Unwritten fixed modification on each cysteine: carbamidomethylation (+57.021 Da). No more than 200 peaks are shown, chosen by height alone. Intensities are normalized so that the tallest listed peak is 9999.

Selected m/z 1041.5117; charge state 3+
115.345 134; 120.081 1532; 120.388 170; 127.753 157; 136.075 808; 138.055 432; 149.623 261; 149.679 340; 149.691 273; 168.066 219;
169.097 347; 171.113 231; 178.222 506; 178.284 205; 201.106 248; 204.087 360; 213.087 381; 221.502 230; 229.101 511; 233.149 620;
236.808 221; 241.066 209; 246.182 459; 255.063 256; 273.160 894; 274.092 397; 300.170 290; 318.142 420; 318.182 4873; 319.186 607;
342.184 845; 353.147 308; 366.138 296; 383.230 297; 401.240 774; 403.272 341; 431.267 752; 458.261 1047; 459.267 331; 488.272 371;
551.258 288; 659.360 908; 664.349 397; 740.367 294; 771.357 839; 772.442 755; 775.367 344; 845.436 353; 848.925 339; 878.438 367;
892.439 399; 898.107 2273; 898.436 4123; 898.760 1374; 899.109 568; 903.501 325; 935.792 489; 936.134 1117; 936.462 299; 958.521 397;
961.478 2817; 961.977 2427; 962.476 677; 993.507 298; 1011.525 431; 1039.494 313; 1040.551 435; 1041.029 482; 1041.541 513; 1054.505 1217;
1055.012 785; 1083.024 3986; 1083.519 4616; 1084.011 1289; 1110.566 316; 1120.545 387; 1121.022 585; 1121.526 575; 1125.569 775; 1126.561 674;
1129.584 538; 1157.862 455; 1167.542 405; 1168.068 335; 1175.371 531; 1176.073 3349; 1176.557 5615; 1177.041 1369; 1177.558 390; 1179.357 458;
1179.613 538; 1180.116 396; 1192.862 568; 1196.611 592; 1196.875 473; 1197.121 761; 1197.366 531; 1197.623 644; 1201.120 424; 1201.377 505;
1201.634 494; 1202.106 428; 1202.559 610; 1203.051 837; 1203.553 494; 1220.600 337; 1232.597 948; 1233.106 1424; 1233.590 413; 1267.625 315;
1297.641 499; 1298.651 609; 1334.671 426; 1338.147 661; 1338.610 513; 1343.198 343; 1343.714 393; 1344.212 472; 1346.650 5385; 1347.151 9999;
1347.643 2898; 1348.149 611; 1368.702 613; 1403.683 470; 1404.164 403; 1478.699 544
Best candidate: GLFLPMLWGGEPEGQAAAQEHSWQEILK - 0.90
Modifications: none | Mass error: -6.4 ppm | Share of listed intensity explained: 52% | Backbone bonds with an ion: 12 of 27 | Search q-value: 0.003 | Residues the ladder does not order: G1-L2, P5-M6, G10-E11, E13-A17, Q19-H21, S22-K28
Peak annotations: {"1347.151": "y24++ 13C", "1346.650": "y24++", "318.182": "b3", "1083.519": "y20++ 13C", "1083.024": "y20++", "1176.073": "y21++", "1347.643": "y24++ 13C2", "961.478": "y17++", "961.977": "y17++ 13C", "120.081": "imm F", "1233.106": "y22++ 13C", "1054.505": "y19++", "936.134": "y25+++ 13C", "1232.597": "y22++", "659.360": "b6", "342.184": "internal LPM", "1055.012": "y19++ 13C", "772.442": "b7", "431.267": "b4", "962.476": "y17++ 13C2", "1338.147": "y24-NH3++", "1368.702": "y11", "1348.149": "y24++ 13C3", "1298.651": "b12", "319.186": "b3 13C", "1297.641": "y10", "935.792": "y25+++", "1167.542": "y21-NH3++", "958.521": "b8", "403.272": "a4", "903.501": "y7", "936.462": "y25+++ 13C2", "300.170": "b3-H2O", "171.113": "b2"}

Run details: Proteins were digested with trypsin. Mass spectrometer: Orbitrap Fusion Lumos. Fragmentation method: HCD.